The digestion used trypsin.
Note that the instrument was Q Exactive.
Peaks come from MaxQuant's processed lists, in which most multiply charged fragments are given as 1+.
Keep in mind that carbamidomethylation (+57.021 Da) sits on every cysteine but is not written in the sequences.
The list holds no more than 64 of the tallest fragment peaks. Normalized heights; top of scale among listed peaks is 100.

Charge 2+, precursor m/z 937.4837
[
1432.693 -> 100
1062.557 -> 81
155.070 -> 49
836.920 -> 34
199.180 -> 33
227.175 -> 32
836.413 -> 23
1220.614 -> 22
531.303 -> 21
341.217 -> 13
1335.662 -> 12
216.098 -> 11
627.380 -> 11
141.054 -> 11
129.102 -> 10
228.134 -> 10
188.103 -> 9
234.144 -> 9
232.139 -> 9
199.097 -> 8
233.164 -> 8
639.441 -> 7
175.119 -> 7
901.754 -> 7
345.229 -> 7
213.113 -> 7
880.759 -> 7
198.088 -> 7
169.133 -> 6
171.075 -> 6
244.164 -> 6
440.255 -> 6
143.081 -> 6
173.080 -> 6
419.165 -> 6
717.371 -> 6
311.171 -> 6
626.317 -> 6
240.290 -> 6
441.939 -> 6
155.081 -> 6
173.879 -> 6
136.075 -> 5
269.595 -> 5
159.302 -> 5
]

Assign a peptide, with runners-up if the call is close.
LLNTPDGTPFTWWIGR (near certain)

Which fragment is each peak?
y1 (175.119), y2 (232.139), y3 (345.229), y4 (531.303), y5 (717.371), y8 (1062.557), y10 (1220.614), y11 (1335.662), y12 (1432.693), b2 (227.175), b3 (341.217), a2 (199.180), internal NT-CO (188.103), internal NT-H2O (198.088), internal NT (216.098), internal LN (228.134)